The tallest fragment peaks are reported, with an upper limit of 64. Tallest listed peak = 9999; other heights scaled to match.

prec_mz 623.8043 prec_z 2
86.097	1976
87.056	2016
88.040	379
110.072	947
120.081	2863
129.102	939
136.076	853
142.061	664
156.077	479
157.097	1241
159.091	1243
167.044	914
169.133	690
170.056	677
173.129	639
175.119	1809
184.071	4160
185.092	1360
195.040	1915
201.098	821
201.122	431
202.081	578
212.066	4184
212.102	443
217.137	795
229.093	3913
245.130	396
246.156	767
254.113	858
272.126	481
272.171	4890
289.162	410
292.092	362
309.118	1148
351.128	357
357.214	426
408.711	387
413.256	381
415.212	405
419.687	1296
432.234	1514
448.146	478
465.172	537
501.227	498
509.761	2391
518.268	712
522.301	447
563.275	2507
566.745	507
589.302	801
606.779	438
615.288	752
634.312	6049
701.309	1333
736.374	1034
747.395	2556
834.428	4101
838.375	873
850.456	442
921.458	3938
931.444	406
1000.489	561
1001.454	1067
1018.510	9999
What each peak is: [(175.119, "y1"), (246.156, "y2"), (432.234, "y3"), (563.275, "y4"), (634.312, "y5"), (747.395, "y6"), (834.428, "y7"), (921.458, "y8"), (1018.510, "y9"), (509.761, "y9^2"), (229.093, "b2"), (1001.454, "b9"), (415.212, "y3-NH3"), (408.711, "y7-H2O^2"), (212.066, "b2-NH3"), (309.118, "b3-NH3"), (87.056, "a1"), (201.098, "a2"), (615.288, "precursor-NH3^2"), (157.097, "int. PS-CO"), (173.129, "int. SI-CO"), (185.092, "int. PS"), (201.122, "int. SI"), (212.102, "int. NP"), (254.113, "int. PSS-H2O"), (272.126, "int. PSS"), (86.097, "immonium L/I"), (159.091, "immonium W")]
Top candidate: NNPSSIAMWAR
How sure: very high
Mods: none
Molecular formula: C53H83N17O16S
Mass error: +1.3 ppm
Explained intensity: 63%
Cleavages seen: 9 of 10
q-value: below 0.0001
Measured neutral mass: 1245.594 Da

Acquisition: The biological material was derived from Maribacter sp. MAR_2009_72. Proteolytic enzyme: trypsin. Mass spectrometer Q Exactive HF, fragmentation HCD.